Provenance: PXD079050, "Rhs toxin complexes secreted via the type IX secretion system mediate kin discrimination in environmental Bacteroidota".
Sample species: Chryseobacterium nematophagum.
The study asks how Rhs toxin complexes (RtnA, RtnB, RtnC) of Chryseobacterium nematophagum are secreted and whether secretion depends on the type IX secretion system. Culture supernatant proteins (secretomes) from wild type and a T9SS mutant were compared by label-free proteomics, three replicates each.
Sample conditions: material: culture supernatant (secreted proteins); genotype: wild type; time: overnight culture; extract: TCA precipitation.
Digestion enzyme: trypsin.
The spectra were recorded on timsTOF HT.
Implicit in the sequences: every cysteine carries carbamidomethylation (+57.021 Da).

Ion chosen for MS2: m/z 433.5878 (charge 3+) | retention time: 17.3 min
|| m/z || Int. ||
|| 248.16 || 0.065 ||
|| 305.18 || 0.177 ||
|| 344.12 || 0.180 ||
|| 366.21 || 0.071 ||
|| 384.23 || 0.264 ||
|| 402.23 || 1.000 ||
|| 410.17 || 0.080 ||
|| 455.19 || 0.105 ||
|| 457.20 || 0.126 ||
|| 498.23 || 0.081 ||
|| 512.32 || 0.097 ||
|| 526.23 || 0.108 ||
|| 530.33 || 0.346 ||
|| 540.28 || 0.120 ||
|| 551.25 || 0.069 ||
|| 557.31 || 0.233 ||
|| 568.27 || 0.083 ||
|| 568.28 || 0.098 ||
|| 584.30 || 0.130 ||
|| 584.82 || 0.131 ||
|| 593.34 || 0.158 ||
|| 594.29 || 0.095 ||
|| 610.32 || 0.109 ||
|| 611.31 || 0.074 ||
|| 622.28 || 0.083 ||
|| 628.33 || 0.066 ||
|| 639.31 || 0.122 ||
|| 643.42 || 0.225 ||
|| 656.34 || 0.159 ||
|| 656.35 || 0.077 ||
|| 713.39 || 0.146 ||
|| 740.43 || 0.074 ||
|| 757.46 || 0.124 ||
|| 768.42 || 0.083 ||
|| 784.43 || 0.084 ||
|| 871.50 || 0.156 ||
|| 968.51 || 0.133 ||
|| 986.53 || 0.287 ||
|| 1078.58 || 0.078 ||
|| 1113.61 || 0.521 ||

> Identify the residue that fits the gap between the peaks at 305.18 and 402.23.
Gap: 97.05 | Match: proline (P) | Residue mass: 97.05

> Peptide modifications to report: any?
No, nothing to report.

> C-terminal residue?
Lysine (K).

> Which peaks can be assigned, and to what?
248.16: y2 +TK | 305.18: y3 +G | 402.23: y4 +P | 530.33: y5 +K | 643.42: y6 +L | 757.46: y7 +N | 871.50: y8 +N | 986.53: y9 +D | 593.34: y11 2+ +AK | 656.34: b6 | 384.23: y4-H2O | 512.32: y5-H2O | 740.43: y7-NH3 | 968.51: y9-H2O | 584.82: y11-NH3 2+ | 639.31: b6-NH3 | 344.12: int. DNN | 457.20: int. DNNL

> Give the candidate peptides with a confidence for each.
{"LAKDNNLKPGTK": "99%"}

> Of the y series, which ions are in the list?
y2, y3, y4, y5, y6, y7, y8, y9 and y11.

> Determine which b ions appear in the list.
b6.